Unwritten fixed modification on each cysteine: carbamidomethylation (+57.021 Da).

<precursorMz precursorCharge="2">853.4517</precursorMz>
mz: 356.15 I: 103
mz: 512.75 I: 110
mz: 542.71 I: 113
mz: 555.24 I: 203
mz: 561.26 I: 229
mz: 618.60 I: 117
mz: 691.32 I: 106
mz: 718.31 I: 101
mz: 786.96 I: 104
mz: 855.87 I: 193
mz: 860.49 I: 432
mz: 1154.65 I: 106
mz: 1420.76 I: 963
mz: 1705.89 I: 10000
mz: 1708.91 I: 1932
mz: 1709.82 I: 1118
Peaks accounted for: b6+ (555.24); b7+ (718.31); y8+ (860.49); y13+ (1420.76); p+ (1705.89)
Shortlist: {"VGEPGDYKPGIAALYR": "strong"}
Modified residues: none | Elemental formula: C78H120N20O23 | Intensity explained: 73% | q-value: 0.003 | Protein: 1-acyl-sn-glycerol-3-phosphate acyltransferase (CCNA_02302, A0A0H3CA30) | Residues: 156-171 | Organism: Caulobacter vibrioides | Observed mass: 1704.889 Da | Order not fixed by the main ion series: V1-E3, P4-D6, P9-R16

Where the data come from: Sample organism: Caulobacter vibrioides NA1000. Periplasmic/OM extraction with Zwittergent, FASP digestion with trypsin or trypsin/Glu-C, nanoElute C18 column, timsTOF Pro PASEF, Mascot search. Sample conditions: strain: NA1000; medium: PYE. Proteins were cut into peptides with trypsin. The instrument used was timsTOF Pro.